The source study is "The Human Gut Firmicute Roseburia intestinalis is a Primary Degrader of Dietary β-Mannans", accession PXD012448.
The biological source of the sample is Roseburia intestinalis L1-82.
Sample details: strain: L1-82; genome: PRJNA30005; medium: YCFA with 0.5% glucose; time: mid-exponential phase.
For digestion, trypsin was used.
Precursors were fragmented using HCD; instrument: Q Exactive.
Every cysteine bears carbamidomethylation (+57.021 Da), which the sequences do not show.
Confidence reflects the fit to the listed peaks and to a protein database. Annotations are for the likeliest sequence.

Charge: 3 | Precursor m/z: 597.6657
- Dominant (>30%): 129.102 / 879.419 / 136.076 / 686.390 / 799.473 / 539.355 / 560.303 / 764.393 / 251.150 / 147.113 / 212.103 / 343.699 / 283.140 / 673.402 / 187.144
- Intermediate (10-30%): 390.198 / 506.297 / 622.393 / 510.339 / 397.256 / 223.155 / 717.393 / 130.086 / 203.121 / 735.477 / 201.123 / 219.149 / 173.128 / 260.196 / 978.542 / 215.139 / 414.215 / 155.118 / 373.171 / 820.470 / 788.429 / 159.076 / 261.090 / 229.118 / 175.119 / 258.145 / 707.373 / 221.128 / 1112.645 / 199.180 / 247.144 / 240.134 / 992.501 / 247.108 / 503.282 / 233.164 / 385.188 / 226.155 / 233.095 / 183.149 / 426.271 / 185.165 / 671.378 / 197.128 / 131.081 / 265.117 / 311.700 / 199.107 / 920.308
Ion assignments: y1-18 at 129.102, y1-17 at 130.086, y1 at 147.113, b2 at 226.155, y2-18 at 258.145, b6(2+) at 343.699, y3-17 at 373.171, y3 at 390.198, b4 at 426.271, y4 at 503.282, b5 at 539.355, y5 at 560.303, b6-64 at 622.393, PTVLM(+15.99)I internal at 671.378, b6 at 686.390, y6 at 707.373, b7-64 at 735.477, y7 at 764.393, b7 at 799.473, y8 at 879.419, y9 at 992.501
Peptide candidates:
1. KPTVLM(+15.99)ILDGFGLNEK [secure]
PTMs: oxidation on M6; Chemical formula: C81H135N19O24S; Share of listed intensity explained: 46%; Cleavages seen: 12 of 15; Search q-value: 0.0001; Source protein: 2,3-bisphosphoglycerate-independent phosphoglycerate mutase (gpmI, C7GDM9); Neutral mass: 1789.975 Da